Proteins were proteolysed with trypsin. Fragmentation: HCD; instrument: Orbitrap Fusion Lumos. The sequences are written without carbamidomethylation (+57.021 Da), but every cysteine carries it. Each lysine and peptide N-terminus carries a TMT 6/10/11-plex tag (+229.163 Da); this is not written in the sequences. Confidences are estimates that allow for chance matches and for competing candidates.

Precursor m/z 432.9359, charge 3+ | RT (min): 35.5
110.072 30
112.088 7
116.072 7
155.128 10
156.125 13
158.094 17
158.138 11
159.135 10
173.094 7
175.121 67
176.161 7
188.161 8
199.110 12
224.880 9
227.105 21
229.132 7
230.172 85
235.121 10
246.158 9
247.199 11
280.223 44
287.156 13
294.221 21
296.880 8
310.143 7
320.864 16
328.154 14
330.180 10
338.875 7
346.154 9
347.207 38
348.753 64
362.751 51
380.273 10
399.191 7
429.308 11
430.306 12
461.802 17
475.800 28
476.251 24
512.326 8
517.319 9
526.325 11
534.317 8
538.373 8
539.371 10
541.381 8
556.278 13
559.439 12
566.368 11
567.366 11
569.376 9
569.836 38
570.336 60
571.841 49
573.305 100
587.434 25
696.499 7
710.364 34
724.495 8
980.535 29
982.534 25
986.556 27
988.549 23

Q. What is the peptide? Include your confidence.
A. KHPETAR
Confidence: 99%

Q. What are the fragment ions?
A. 110.072: Imm-H, 112.088: Imm-R-17, 158.094: y1-17, 173.094: int(TA), 175.121: y1, 199.110: int(PE-28), 227.105: int(PE), 229.132: y2-17, 230.172: intact tag, 235.121: int(HP), 246.158: y2, 287.156: y5^2, 294.221: b1^2, 310.143: int(PET-18), 328.154: int(PET), 330.180: y3-17, 347.207: y3, 362.751: b2^2, 399.191: int(PETA), 475.800: b4^2, 476.251: y4, 517.319: b5-18^2, 526.325: b5^2, 556.278: y5-17, 559.439: a1, 573.305: y5, 587.434: b1, 696.499: a2, 710.364: y6, 724.495: b2

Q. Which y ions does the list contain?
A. y1, y2, y3, y4, y5 and y6.

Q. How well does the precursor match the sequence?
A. The expected m/z is 432.9311, making the error +11.0 ppm.

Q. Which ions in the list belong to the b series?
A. b1, b2, b4 and b5.